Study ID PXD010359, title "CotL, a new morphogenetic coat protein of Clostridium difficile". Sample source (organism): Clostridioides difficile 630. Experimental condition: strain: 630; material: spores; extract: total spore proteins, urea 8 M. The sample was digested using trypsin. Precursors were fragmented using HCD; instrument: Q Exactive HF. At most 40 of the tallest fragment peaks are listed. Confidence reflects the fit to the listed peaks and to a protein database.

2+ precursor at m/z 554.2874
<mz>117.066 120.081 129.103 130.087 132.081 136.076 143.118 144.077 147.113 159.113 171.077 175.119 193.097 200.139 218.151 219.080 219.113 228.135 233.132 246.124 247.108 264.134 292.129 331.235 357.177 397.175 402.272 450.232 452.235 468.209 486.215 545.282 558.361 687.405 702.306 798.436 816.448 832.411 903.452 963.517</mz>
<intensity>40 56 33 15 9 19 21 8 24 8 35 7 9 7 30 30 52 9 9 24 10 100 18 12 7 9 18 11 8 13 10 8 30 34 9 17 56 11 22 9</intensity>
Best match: (+57.02)-SFEEGVAIAK (prob. 0.75)
Precursor neutral mass: 1106.560 Da
Peak assignments:
147.11 y1+ +K
218.15 y2+ +A
331.24 y3+ +I
402.27 y4+ +A
558.36 y6+ +GV
687.41 y7+ +E
816.45 y8+ +E
963.52 y9+ +F
292.13 b2+ +(+57.02)-SF
129.10 y1-H2O+
130.09 y1-NH3+
200.14 y2-H2O+
798.44 y8-H2O+
117.07 a1+
264.13 a2+
545.28 p-H2O++
228.14 int. GVA
357.18 int. EGVA
120.08 immonium F